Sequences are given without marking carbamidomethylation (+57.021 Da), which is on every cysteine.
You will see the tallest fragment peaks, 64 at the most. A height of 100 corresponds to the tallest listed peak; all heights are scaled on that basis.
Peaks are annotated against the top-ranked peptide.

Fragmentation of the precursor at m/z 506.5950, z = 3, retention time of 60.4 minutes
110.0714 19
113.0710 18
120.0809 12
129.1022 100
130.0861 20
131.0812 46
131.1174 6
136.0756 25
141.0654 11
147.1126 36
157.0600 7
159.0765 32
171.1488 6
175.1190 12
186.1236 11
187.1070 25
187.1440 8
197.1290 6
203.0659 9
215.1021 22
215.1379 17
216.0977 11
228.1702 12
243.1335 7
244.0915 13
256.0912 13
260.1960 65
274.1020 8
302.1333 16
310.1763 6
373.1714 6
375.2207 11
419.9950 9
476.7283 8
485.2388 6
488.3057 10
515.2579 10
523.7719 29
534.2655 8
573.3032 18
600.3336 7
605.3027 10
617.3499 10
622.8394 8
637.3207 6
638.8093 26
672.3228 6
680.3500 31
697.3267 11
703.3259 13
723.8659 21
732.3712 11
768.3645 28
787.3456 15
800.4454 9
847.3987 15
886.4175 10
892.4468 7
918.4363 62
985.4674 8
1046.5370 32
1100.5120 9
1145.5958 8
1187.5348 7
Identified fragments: [(129.1022, "y(1)-H2O+"), (260.1960, "y(2)+"), (918.4363, "y(8)+"), (131.0812, "a(2)+"), (147.1126, "y(1)+"), (1046.5370, "y(9)+"), (159.0765, "b(2)+"), (680.3500, "y(12)++"), (523.7719, "y(9)++"), (187.1070, "int. DV-CO"), (215.1021, "int. DV"), (723.8659, "y(13)++"), (130.0861, "y(1)-NH3+"), (573.3032, "y(10)++"), (215.1379, "int. EL-CO"), (302.1333, "int. SDV"), (847.3987, "y(7)+"), (256.0912, "b(3)-H2O+"), (228.1702, "int. VK"), (141.0654, "b(2)-H2O+"), (375.2207, "y(3)+"), (732.3712, "y(6)+"), (488.3057, "y(4)+"), (617.3499, "y(5)+"), (515.2579, "y(9)-NH3++"), (203.0659, "int. SD"), (274.1020, "b(3)+"), (1145.5958, "y(10)+"), (622.8394, "y(11)++"), (600.3336, "b(6)+"), (243.1335, "int. EL"), (373.1714, "b(4)+")]
Leading candidate: ASDVVKADDELDLK
P(correct): 99%
PTMs: none; Precursor error: +0.7 ppm; Bonds covered: 13 of 13; Source protein: 30S ribosomal protein S1 (rpsA, A0ABN3ZBF6); Position in protein: 57-70; Taxon: Bacillus atrophaeus

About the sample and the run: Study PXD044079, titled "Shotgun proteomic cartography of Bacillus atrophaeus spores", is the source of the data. Source species: Bacillus atrophaeus ATCC 9372. Conditions of this sample: strain: ATCC 9372; material: spores; extract: SDS-PAGE single band, trypsin digest. For digestion, trypsin was used. Which instrument? Q Exactive HF.